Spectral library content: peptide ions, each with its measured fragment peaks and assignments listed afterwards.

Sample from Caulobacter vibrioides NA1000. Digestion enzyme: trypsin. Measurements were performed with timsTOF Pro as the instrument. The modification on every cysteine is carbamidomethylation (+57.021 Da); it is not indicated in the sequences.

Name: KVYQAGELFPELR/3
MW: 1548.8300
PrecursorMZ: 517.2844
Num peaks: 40
235.657 2
246.651 2
270.107 3
288.201 6 y2
288.209 5
340.188 2 internal PEL
380.685 3
408.251 2
417.249 14 y3
420.184 3
497.131 3
497.273 3 y4-NH3
505.613 2
514.294 6
514.298 100 y4
519.293 8 b4
524.237 2
590.331 3 b5
618.837 2
619.274 3
629.344 4 b6-H2O
631.359 4
644.342 5 y5-NH3
647.348 4 b6
647.376 3
648.351 4
661.342 3
661.372 21 y5
662.313 4
665.389 2
724.399 8
748.398 4 a7
759.383 3
774.449 11 y6
776.394 15 b7
777.375 4
861.479 6 a8
871.462 13 b8-H2O
889.479 33 b8
1036.548 3 b9
Conf.: very strong, 99%

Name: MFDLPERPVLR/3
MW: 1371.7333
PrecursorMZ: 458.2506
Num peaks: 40
202.248 4
251.122 8 a2
273.087 3
301.112 4
366.188 4
384.693 5
388.270 7
412.755 5
426.254 6
433.764 39 y7^2
434.253 3
446.248 4
473.763 3
484.322 10 y4
485.319 6
504.805 3
530.806 3
545.312 3
552.811 3
594.244 3
610.366 3
623.400 9 y5-NH3
626.350 5
640.427 9 y5
664.406 5
691.432 4
692.402 3
734.432 3
752.443 14 y6-NH3
777.507 4
805.503 4
824.504 4
831.485 4
849.492 50 y7-NH3
866.516 3 y7
892.525 4
979.605 100 y8
1067.589 3
1094.632 73 y9
1241.704 79 y10
Conf.: very strong, 99%

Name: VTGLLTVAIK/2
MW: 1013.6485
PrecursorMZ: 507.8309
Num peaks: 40
240.133 11 b3-H2O
272.158 19
300.155 4
331.234 14 y3
334.673 4
337.189 3
343.227 6
343.238 6
367.238 4
385.245 13 internal TGLL
385.251 4
409.284 4
430.304 18 y4
438.270 4
438.307 4
442.268 4
454.268 4
458.806 3
466.297 13 b5-H2O
468.284 9
480.305 5
489.604 5
527.356 6
529.247 3
531.349 40 y5
537.343 12
555.358 13
567.349 8 b6-H2O
569.362 4
638.389 7
644.434 96 y6
650.420 8
669.437 4
757.516 20 y7
814.541 100 y8
817.540 3
871.563 4
915.584 62 y9
925.578 5
995.637 7
Conf.: very strong, 99%